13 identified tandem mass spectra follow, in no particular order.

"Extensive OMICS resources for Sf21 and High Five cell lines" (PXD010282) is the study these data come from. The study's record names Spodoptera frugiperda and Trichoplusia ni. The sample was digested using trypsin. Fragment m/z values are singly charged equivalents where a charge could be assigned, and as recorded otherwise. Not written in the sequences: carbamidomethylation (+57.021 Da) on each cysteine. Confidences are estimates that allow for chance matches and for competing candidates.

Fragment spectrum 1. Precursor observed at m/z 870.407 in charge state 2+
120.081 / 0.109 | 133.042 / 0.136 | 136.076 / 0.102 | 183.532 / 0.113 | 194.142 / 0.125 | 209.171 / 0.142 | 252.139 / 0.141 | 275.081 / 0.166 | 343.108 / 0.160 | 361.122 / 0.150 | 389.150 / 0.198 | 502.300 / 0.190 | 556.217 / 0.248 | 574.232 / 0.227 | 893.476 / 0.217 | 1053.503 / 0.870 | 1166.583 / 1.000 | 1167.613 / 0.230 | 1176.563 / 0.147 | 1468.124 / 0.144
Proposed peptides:
* EACNVLCDLYQNLK 90%
Formula: C73H118N20O25S2
Protein match: Uncharacterized protein LOC113494759 (LOC113494759, A0A7E5VL37)
Marked peaks:
m/z 1166.583: y9
m/z 1053.503: y8
m/z 556.217: b5-18
m/z 574.232: b5
m/z 893.476: y7
m/z 389.150: internal LCD
m/z 502.300: y4
m/z 275.081: internal CN
m/z 343.108: b3-18
m/z 361.122: b3
m/z 133.042: imm. C(cam)
m/z 136.076: imm. Y

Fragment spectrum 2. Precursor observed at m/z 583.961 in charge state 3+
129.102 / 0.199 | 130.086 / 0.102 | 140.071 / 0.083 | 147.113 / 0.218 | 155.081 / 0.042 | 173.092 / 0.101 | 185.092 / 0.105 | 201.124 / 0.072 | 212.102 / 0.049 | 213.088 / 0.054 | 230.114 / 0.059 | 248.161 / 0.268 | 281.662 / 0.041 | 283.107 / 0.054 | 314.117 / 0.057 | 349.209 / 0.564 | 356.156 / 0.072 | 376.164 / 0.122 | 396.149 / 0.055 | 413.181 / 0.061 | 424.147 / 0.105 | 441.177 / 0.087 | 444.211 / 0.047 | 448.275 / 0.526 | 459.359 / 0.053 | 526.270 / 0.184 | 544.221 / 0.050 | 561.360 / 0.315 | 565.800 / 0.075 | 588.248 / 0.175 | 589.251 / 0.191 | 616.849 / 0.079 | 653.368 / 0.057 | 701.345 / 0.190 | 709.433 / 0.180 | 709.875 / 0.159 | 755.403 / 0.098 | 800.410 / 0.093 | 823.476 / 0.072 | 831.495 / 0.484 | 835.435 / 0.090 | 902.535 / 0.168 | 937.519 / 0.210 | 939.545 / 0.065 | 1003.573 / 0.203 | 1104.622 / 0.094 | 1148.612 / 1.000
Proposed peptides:
* EAMDAGATTAGGTDLIKK 90%
Formula: C72H124N20O28S
Protein match: Uncharacterized protein LOC113496853 (LOC113496853, A0A7E5VUK9)
Marked peaks:
m/z 831.495: y8
m/z 147.113: y1
m/z 1003.573: y10
m/z 129.102: y1-18
m/z 902.535: y9
m/z 709.875: y15^2
m/z 130.086: y1-17
m/z 173.092: a2
m/z 1104.622: y11
m/z 616.849: y13^2
m/z 230.114: internal GAT
m/z 314.117: b3-18
m/z 212.102: internal GAT-18

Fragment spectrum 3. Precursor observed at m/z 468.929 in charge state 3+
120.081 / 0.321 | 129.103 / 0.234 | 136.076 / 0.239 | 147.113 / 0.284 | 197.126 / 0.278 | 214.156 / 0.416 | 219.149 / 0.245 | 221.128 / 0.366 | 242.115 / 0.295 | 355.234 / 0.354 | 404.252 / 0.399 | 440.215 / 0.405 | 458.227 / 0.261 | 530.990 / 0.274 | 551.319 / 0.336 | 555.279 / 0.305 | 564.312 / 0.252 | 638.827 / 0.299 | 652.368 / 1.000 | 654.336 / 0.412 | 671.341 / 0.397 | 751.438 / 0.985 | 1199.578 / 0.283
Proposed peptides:
* QLTDPVVTFGSLK 99%
Formula: C64H105N15O20
Protein match: Endoplasmic reticulum resident protein 44 isoform X2 (LOC113504396, A0A7E5WP10)
Marked peaks:
m/z 652.368: y6
m/z 751.438: y7
m/z 214.156: a2
m/z 440.215: b4-18
m/z 404.252: y4
m/z 551.319: y5
m/z 120.081: imm. F
m/z 555.279: b5
m/z 147.113: y1
m/z 458.227: b4
m/z 129.103: y1-18

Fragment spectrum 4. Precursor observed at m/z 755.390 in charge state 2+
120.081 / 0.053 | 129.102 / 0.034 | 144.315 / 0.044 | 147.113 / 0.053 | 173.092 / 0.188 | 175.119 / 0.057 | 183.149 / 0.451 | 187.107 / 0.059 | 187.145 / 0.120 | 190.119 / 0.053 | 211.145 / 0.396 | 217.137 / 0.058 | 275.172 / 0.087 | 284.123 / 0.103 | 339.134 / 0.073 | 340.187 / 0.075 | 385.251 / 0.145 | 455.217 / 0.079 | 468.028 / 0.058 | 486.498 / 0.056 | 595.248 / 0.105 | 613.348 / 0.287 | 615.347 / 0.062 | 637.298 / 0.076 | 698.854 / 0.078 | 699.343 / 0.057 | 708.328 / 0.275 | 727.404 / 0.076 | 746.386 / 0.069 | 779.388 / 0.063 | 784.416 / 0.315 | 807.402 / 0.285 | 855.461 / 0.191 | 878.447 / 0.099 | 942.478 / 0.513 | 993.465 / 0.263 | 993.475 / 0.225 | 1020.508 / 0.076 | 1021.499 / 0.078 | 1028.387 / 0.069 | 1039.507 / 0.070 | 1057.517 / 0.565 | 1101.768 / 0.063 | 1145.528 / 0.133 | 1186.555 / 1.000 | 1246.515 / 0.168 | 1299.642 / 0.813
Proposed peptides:
* LPLEDSAGNPMPIR 99%
Formula: C65H108N18O21S
Protein match: ubiquitinyl hydrolase 1 (LOC113493847, A0A7E5VH93)
Marked peaks:
m/z 1186.555: y11
m/z 1299.642: y12
m/z 1057.517: y10
m/z 942.478: y9
m/z 183.149: a2
m/z 211.145: b2
m/z 784.416: y7
m/z 613.348: y5
m/z 855.461: y8
m/z 385.251: y3
m/z 455.217: internal PLED
m/z 698.854: y13^2
m/z 727.404: y6
m/z 340.187: internal PLE
m/z 1039.507: y10-18
m/z 746.386: precursor-18^2
m/z 175.119: y1

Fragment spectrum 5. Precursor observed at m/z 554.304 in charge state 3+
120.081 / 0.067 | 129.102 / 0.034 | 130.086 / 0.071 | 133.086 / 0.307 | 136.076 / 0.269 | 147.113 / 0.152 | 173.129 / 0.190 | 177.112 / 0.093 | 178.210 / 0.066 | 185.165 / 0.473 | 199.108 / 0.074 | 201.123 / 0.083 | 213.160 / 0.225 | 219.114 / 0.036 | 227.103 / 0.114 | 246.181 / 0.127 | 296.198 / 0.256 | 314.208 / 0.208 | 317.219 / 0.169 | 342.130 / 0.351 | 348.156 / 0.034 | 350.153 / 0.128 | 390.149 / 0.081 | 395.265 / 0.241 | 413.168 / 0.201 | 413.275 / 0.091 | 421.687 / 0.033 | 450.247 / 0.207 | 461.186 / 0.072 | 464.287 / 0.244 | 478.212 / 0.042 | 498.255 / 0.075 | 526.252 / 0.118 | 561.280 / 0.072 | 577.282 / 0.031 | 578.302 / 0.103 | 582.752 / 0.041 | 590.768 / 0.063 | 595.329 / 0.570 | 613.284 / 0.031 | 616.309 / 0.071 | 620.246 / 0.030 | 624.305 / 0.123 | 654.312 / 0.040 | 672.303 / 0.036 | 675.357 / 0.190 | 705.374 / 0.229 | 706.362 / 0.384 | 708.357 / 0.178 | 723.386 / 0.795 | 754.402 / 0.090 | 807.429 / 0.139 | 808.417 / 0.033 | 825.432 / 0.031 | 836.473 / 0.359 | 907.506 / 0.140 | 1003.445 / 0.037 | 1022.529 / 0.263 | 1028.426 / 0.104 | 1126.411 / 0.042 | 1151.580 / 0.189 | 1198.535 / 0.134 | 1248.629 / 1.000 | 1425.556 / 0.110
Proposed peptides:
* LVTVPEDALQMFAVK 99%
Formula: C76H125N17O22S
Marked peaks:
m/z 1248.629: y11
m/z 723.386: y6
m/z 595.329: y5
m/z 185.165: a2
m/z 706.362: y6-17
m/z 836.473: y7
m/z 342.130: internal PED
m/z 1022.529: y9
m/z 296.198: b3-18
m/z 464.287: y4
m/z 395.265: b4-18
m/z 213.160: b2
m/z 314.208: b3
m/z 413.168: internal PEDA
m/z 173.129: internal VT-28
m/z 1151.580: y10
m/z 317.219: y3
m/z 147.113: y1
m/z 907.506: y8
m/z 807.429: b8-18
m/z 350.153: internal MFA
m/z 246.181: y2
m/z 526.252: internal PEDAL
m/z 227.103: internal PE
m/z 578.302: y5-17
m/z 413.275: b4
m/z 754.402: b7
m/z 201.123: internal VT
m/z 199.108: internal PE-28
m/z 130.086: y1-17
m/z 616.309: y11-17^2
m/z 120.081: imm. F
m/z 478.212: internal QMFA
m/z 654.312: internal PEDALQ
m/z 219.114: internal FA
m/z 129.102: y1-18
m/z 825.432: b8

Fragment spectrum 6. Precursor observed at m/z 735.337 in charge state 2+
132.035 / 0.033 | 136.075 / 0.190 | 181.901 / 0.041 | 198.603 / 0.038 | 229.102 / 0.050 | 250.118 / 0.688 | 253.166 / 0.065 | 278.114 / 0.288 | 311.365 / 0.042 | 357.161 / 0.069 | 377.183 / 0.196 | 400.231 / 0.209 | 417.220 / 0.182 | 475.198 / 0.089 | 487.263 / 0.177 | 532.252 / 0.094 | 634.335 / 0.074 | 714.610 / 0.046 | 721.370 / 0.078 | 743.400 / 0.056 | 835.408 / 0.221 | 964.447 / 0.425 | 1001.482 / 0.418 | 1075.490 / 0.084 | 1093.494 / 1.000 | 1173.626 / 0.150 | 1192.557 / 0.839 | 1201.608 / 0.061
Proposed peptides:
* NYVEENSFSPQR 99%
Formula: C63H92N18O23
Marked peaks:
m/z 1093.494: y9
m/z 1192.557: y10
m/z 250.118: a2
m/z 964.447: y8
m/z 278.114: b2
m/z 835.408: y7
m/z 400.231: y3
m/z 377.183: b3
m/z 136.075: imm. Y
m/z 487.263: y4
m/z 1075.490: y9-18
m/z 721.370: y6
m/z 634.335: y5

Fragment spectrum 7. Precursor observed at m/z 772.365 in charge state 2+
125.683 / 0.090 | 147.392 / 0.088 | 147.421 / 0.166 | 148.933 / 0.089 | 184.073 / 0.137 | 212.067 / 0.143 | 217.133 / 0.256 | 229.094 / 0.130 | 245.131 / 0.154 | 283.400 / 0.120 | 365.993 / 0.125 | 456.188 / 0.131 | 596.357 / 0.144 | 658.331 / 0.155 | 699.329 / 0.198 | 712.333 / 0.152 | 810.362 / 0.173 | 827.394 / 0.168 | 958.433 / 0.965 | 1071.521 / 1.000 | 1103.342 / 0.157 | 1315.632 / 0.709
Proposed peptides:
* NNPFLMQNTYSSK 90%
Formula: C67H102N18O22S
Protein match: Uncharacterized protein LOC113492583 (LOC113492583, A0A7E5VC60)
Marked peaks:
m/z 1071.521: y9
m/z 958.433: y8
m/z 1315.632: y11
m/z 217.133: internal PF-28
m/z 699.329: y6
m/z 810.362: y7-17
m/z 827.394: y7
m/z 658.331: y11^2
m/z 245.131: internal PF
m/z 212.067: b2-17
m/z 456.188: b4-17
m/z 229.094: b2

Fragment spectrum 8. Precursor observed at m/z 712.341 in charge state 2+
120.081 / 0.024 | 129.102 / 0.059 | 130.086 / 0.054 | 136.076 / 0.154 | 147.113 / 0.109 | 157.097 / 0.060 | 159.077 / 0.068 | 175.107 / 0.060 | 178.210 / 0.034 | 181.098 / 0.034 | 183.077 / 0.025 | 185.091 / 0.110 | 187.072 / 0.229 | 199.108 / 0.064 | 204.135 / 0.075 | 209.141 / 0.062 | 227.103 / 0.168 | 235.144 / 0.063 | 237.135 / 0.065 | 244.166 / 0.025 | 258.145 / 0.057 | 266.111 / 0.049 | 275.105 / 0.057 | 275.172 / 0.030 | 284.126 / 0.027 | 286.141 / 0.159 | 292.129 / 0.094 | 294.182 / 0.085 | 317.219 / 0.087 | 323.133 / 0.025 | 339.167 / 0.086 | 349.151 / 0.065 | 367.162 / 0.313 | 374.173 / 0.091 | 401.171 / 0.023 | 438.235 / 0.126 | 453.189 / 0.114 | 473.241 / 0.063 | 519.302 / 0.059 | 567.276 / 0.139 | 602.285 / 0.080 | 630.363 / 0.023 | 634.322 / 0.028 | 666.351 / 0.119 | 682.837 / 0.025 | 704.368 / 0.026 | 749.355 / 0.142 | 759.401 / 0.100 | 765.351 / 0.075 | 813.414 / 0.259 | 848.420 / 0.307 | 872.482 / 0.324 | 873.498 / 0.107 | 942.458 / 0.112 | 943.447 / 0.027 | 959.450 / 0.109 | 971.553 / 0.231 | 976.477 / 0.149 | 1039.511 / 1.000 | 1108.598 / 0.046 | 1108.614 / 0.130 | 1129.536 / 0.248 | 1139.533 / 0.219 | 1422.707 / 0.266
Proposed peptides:
* [Gln->pyro-Glu]-QATTPEFVEYQK 99%
Formula: C65H94N14O22
Marked peaks:
m/z 1039.511: y8
m/z 367.162: b4-18
m/z 813.414: y6
m/z 136.076: imm. Y
m/z 567.276: y4
m/z 438.235: y3
m/z 666.351: y5
m/z 942.458: y7
m/z 147.113: y1
m/z 374.173: internal PEF
m/z 602.285: internal PEFVE
m/z 765.351: internal PEFVEY
m/z 473.241: internal PEFV
m/z 129.102: y1-18
m/z 258.145: y2-17
m/z 130.086: y1-17
m/z 266.111: b3-18
m/z 275.172: y2
m/z 284.126: b3
m/z 183.077: b2
m/z 120.081: imm. F

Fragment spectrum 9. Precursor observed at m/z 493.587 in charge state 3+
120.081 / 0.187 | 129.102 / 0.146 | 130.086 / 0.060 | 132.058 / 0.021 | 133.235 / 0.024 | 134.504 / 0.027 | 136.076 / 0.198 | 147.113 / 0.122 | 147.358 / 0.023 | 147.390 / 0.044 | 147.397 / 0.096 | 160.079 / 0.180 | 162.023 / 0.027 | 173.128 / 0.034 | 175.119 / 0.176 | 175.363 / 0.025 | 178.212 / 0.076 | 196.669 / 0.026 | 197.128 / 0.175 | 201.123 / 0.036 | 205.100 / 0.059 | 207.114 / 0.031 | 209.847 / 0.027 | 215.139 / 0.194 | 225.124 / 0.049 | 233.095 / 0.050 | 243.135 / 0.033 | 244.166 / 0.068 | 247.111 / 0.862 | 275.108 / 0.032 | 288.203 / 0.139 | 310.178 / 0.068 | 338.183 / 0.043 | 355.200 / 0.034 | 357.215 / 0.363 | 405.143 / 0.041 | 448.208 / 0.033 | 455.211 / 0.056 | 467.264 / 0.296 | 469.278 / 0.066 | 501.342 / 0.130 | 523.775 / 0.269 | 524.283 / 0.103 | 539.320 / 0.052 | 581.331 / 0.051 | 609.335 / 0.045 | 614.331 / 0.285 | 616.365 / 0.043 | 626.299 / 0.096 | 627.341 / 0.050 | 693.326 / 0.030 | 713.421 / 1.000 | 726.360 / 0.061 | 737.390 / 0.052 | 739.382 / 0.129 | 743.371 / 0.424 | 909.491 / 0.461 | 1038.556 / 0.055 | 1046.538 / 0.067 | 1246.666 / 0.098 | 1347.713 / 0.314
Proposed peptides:
* MTSLHGILMNAYK 99%
Formula: C65H107N17O18S2
Protein match: Protein argonaute-2-like (LOC113497680, A0A7E5VYF7)
Marked peaks:
m/z 909.491: y8
m/z 1347.713: y12
m/z 523.775: y9^2
m/z 136.076: imm. Y
m/z 129.102: y1-18
m/z 739.382: y6
m/z 147.113: y1
m/z 1246.666: y11
m/z 626.299: y5
m/z 310.178: y2
m/z 1046.538: y9
m/z 130.086: y1-17
m/z 205.100: a2
m/z 233.095: b2
m/z 338.183: internal SLH

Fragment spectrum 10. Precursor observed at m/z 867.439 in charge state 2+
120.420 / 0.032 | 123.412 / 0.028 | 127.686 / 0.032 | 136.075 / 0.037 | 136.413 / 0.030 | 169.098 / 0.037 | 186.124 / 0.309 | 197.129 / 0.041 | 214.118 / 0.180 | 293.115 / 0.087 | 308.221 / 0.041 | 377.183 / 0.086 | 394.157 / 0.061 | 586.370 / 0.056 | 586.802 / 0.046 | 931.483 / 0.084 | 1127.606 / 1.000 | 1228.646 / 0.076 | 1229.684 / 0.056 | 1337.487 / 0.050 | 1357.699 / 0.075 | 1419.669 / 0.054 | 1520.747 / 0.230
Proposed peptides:
* NVYETPVTEDQILGR 90%
Formula: C75H120N20O27
Protein match: 39S ribosomal protein L37, mitochondrial (LOC113504867, A0A7E5WS78)
Marked peaks:
m/z 1127.606: y10
m/z 186.124: a2
m/z 1520.747: y13
m/z 214.118: b2
m/z 293.115: internal YE
m/z 377.183: b3
m/z 931.483: y8
m/z 1228.646: y11
m/z 1357.699: y12
m/z 586.370: y5
m/z 197.129: internal PV
m/z 136.075: imm. Y

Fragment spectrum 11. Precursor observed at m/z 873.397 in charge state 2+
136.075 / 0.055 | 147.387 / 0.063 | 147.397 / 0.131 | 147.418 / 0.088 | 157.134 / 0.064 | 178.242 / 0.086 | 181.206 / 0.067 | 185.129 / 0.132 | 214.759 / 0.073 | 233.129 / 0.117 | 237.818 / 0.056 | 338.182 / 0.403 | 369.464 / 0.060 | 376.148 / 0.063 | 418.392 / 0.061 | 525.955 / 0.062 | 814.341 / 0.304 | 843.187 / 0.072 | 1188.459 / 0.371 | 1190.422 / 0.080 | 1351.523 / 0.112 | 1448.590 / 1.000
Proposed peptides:
* ALLPYDQMTMEDYR 90%
Formula: C76H116N18O25S2
Protein match: ATP synthase subunit d, mitochondrial (LOC113498054, A0A7E5W0A6)
Marked peaks:
m/z 1448.590: y11
m/z 338.182: y2
m/z 1188.459: y9
m/z 814.341: y6
m/z 185.129: b2
m/z 1351.523: y10
m/z 157.134: a2
m/z 376.148: internal PYD
m/z 136.075: imm. Y

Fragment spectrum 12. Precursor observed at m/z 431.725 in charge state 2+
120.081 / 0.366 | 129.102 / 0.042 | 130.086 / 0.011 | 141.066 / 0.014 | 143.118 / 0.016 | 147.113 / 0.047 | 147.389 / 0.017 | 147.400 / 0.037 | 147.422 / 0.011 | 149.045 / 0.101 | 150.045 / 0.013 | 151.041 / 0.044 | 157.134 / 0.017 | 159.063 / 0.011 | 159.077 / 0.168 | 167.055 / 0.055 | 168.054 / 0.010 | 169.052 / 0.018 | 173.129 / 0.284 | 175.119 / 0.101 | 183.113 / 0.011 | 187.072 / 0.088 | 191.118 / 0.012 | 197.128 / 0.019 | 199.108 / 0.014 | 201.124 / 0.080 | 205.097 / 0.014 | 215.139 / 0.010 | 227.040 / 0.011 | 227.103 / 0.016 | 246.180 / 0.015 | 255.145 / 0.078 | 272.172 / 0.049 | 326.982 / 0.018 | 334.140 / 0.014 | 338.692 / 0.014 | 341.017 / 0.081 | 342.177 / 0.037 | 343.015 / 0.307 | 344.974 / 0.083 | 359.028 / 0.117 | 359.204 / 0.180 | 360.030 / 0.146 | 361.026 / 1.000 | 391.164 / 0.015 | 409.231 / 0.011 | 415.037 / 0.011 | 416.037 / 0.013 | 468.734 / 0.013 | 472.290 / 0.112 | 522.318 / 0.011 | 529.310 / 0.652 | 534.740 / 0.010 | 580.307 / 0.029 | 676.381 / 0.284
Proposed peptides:
* DAFGISPR 99%
Formula: C38H59N11O12
Marked peaks:
m/z 529.310: y5
m/z 120.081: imm. F
m/z 676.381: y6
m/z 173.129: internal IS-28
m/z 359.204: y3
m/z 159.077: a2
m/z 472.290: y4
m/z 175.119: y1
m/z 187.072: b2
m/z 201.124: internal IS
m/z 255.145: y2-17
m/z 272.172: y2
m/z 342.177: y3-17
m/z 391.164: b4
m/z 205.097: internal FG
m/z 334.140: b3
m/z 338.692: y6^2
m/z 183.113: internal IS-18

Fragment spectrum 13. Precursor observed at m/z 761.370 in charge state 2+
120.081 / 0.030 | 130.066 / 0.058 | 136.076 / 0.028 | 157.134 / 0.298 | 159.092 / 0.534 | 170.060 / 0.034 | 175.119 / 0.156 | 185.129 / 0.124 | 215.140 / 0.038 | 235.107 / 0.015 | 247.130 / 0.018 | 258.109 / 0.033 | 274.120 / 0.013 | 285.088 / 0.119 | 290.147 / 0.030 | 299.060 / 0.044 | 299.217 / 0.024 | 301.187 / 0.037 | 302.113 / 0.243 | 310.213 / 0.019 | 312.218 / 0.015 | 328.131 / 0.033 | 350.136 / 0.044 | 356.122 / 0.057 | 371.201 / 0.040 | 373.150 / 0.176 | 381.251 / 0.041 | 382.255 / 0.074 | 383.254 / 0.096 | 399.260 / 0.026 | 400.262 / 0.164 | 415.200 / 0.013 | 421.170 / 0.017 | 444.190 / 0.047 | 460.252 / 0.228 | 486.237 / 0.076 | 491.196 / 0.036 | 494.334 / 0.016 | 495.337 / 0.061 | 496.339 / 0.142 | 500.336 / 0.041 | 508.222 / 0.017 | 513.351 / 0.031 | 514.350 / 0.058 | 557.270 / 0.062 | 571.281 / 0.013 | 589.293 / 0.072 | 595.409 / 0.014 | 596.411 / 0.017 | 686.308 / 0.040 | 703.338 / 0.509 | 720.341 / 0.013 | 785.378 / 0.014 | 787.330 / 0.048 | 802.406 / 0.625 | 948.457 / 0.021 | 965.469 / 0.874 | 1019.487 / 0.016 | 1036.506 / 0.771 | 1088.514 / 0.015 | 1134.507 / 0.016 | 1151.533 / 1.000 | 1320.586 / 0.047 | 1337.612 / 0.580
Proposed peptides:
* AIWDAYVNEGLDR 99%
Formula: C68H100N18O22
Protein match: Uncharacterized protein LOC113500689 isoform X1 (LOC113500689, A0A7E5WAZ4)
Marked peaks:
m/z 1151.533: y10
m/z 965.469: y8
m/z 1036.506: y9
m/z 802.406: y7
m/z 1337.612: y11
m/z 159.092: imm. W
m/z 703.338: y6
m/z 157.134: a2
m/z 302.113: internal WD
m/z 460.252: y4
m/z 373.150: internal WDA
m/z 175.119: y1
m/z 185.129: b2
m/z 486.237: b4
m/z 589.293: y5
m/z 557.270: b5
m/z 1320.586: y11-17
m/z 350.136: internal DAY
m/z 686.308: y6-17
m/z 290.147: y2
m/z 136.076: imm. Y
m/z 1019.487: y9-17
m/z 1134.507: y10-17
m/z 235.107: internal AY
m/z 785.378: y7-17
m/z 274.120: internal WD-28
m/z 415.200: internal IWD
m/z 720.341: b6
m/z 571.281: y5-18